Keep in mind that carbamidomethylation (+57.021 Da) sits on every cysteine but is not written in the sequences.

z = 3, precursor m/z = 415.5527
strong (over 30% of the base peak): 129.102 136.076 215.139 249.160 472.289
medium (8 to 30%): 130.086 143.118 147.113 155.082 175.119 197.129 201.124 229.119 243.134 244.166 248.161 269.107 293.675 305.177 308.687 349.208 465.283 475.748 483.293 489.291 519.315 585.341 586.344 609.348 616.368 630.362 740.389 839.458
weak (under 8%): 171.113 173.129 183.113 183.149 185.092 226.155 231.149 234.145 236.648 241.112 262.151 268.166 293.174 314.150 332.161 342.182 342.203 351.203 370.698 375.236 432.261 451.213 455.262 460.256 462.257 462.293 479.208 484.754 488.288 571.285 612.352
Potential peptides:
  YIEVMHPLSR, 99%
PTMs: none
Formula: C56H89N15O15S
Calculated mass: 1243.6383 Da
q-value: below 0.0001
Protein's organism: Sulfurospirillum multivorans
Measured neutral mass: 1243.636 Da
Residues whose order the peaks leave open: Y1-I2
Identified fragments:
Imm-Y	136.076
int. LS-CO	173.129
y1	175.119
int. LS-H2O	183.113
int. LS	201.124
int. IE-CO	215.139
int. EV	229.119
y4++	236.648
int. MH-CO	241.112
int. IE	243.134
a2	249.160
y2	262.151
int. MH	269.107
y5++	305.177
int. IEV	342.203
y6++	370.698
y3	375.236
y4-NH3	455.262
y4	472.289
y8-H2O++	475.748
y8++	484.754
y5	609.348
y6	740.389
y7	839.458
Further peaks fit a co-eluting peptide: GLKPSFPGITTK (3+), giving y1 147.113, b2 171.113, y2 248.161, y3 349.208, y4 462.293, b5 483.293, y5 519.315, y6 616.368, b6 630.362

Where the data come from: Species listed for the study: Sulfurospirillum multivorans and Sulfurospirillum cavolei NBRC 109482. Sample conditions: material: cells; extract: crude extract, short SDS gel cleanup. Proteins were digested with trypsin. The measurements used Orbitrap Fusion as the mass spectrometer and HCD for fragmentation.